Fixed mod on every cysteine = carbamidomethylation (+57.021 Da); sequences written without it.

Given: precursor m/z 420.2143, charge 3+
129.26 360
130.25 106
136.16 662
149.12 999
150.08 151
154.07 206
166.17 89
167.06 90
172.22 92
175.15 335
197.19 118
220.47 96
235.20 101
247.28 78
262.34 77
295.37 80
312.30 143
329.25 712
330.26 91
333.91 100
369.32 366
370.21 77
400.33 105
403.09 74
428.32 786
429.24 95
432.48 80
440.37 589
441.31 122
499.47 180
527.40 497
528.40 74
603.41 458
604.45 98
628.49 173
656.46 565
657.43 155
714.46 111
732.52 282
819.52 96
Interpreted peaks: y_1 +R at 175.15, y_2 +H at 312.30, y_3 +G at 369.32, y_4 +A at 440.37, y_5 +Y at 603.41, y_6 +E at 732.52, b_3 +RGD at 329.25, b_4 +V at 428.32, b_5 +V at 527.40, b_6 +E at 656.46, b_7 +Y at 819.52, y_2-NH3 at 295.37, y_6-H2O at 714.46, b_2-NH3 at 197.19, a_1 at 129.26, a_4 at 400.33, imm(Y) at 136.16, y_3 iso1 at 370.21, b_4 iso1 at 429.24, y_4 iso1 at 441.31, b_5 iso1 at 528.40, y_5 iso1 at 604.45, b_6 iso1 at 657.43
Peptide candidates: {"RGDVVEYAGHR": 0.99}
Chemical formula: C53H83N19O17 | Mass error: -0.3 ppm | Source protein: Uncharacterized protein (DR_1391, Q9RUJ5) | Location: 89-99

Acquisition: Cleaved with trypsin. The spectra were recorded with HCD fragmentation. MS2 resolution: low (0.5 m/z tolerance).